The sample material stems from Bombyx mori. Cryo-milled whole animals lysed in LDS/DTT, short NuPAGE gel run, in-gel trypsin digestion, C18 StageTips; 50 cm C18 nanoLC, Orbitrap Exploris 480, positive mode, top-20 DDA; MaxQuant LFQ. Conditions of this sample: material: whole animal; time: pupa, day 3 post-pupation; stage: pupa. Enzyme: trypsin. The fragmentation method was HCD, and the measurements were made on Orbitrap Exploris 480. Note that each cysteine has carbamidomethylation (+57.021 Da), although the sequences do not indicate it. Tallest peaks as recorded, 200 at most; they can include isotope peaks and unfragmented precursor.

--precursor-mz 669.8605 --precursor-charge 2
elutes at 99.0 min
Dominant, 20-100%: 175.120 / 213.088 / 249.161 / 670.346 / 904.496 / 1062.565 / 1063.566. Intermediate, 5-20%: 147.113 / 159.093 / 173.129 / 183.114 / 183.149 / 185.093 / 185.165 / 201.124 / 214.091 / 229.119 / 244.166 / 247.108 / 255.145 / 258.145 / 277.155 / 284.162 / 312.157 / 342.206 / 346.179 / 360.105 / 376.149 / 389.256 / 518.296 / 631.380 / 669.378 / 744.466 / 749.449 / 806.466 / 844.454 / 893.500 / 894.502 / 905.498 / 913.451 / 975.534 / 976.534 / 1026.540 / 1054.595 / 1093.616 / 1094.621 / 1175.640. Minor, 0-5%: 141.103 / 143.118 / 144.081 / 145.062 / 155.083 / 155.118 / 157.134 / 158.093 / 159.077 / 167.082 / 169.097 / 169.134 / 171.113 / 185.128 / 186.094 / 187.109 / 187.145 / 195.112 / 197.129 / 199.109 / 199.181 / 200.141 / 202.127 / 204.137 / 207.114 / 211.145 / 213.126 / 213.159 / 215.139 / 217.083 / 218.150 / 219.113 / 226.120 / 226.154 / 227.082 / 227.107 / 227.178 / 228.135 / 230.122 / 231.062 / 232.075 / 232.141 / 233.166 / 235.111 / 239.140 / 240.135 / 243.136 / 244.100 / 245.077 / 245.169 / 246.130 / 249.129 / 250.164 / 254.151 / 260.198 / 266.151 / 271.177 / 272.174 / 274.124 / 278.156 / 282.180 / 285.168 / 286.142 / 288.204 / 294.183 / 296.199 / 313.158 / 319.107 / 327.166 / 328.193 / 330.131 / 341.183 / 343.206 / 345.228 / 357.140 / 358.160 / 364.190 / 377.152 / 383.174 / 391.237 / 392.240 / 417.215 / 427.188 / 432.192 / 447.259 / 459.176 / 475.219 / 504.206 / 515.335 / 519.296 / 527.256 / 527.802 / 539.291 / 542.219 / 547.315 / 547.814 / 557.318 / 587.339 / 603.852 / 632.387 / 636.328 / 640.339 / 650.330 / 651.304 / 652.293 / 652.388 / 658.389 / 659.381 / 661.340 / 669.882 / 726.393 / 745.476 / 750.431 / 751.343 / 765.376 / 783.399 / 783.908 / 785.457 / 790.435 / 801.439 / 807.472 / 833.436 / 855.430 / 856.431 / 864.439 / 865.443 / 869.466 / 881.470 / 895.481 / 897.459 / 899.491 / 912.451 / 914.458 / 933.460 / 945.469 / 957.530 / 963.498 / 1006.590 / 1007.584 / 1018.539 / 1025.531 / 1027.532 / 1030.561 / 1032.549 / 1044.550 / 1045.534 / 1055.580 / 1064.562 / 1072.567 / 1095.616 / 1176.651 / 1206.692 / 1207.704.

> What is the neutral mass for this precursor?
The expression (m/z − 1.00728) × 2 evaluates to 1337.706 Da.

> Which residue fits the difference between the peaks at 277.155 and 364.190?
Difference 87.035, in line with serine (S) (residue mass 87.032).

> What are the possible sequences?
YLSACILETLR, near certain, 99%

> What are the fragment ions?
mz,ion
175.120,y1
288.204,y2
389.256,y3
518.296,y4
631.380,y5
744.466,y6
904.496,y7
975.534,y8
1062.565,y9
1175.640,y10
277.155,b2
364.190,b3
158.093,y1-NH3
271.177,y2-NH3
957.530,y8-H2O
1044.550,y9-H2O
1045.534,y9-NH3
346.179,b3-H2O
417.215,b4-H2O
249.161,a2
319.107,internal SAC
432.192,internal LSAC
250.164,a2 isotope
278.156,b2 isotope
519.296,y4 isotope
632.387,y5 isotope
745.476,y6 isotope
905.498,y7 isotope
976.534,y8 isotope
1063.566,y9 isotope
1064.562,y9 2nd isotope
1176.651,y10 isotope

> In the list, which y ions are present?
y1, y2, y3, y4, y5, y6, y7, y8, y9 and y10.

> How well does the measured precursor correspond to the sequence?
+3.8 ppm, based on a calculated m/z of 669.8579.

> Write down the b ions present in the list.
b2 and b3.

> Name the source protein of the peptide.
unspecific monooxygenase (CYP332A1, B1AAB5), residues 359 to 369.